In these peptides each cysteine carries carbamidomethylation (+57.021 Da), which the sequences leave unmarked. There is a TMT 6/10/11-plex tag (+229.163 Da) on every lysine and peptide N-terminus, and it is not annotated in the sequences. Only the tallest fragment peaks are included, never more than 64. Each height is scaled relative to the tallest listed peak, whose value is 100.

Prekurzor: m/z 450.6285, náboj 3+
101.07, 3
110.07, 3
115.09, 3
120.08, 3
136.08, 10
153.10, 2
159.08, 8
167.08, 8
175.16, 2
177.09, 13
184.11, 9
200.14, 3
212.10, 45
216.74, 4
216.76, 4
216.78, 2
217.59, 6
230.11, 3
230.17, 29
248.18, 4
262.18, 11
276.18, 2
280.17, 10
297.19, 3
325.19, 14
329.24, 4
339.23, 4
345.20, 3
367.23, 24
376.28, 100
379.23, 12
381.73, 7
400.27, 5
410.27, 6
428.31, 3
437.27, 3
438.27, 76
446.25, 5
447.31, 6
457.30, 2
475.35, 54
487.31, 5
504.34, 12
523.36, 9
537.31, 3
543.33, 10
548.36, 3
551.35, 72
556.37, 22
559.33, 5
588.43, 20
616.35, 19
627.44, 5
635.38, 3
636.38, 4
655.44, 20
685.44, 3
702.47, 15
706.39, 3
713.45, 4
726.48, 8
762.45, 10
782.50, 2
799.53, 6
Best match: HAIPNLVK
Posterior probability: 0.99
Mods: only the fixed ones
Chemical formula: C57[13C]8H110N14[15N]2O14
Error: +3.0 ppm
Share of listed intensity explained: 66%
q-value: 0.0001
From protein: Catenin delta 1 (Ctnnd1, A0ABK0LIE1)
Organism: Rattus norvegicus
Precursor neutral mass: 1348.864 Da
Stretches of unproven order: none
Marked peaks: y1 = 376.28; b2 = 438.27; b3 = 551.35; y2 = 475.35; int(PN) = 212.10; whole tag = 230.17; b1 = 367.23; y3 = 588.43; y4 = 702.47; int(IPN) = 325.19; b5 = 762.45; a3 = 523.36; int(PN-CO) = 184.11; b5++ = 381.73; a2 = 410.27; y5 = 799.53; y5++ = 400.27; a1 = 339.23; y4-NH3 = 685.44; imm H = 110.07; y5-NH3 = 782.50; b3++ = 276.18

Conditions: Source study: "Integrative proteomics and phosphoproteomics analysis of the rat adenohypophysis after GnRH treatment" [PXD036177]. Species of origin: Rattus norvegicus. Conditions of this sample: material: adenohypophysis; multiplexed conditions: negative control and GnRH (gonadorelin) treated. Proteins were proteolysed with trypsin. Instrument: Q Exactive HF, HCD.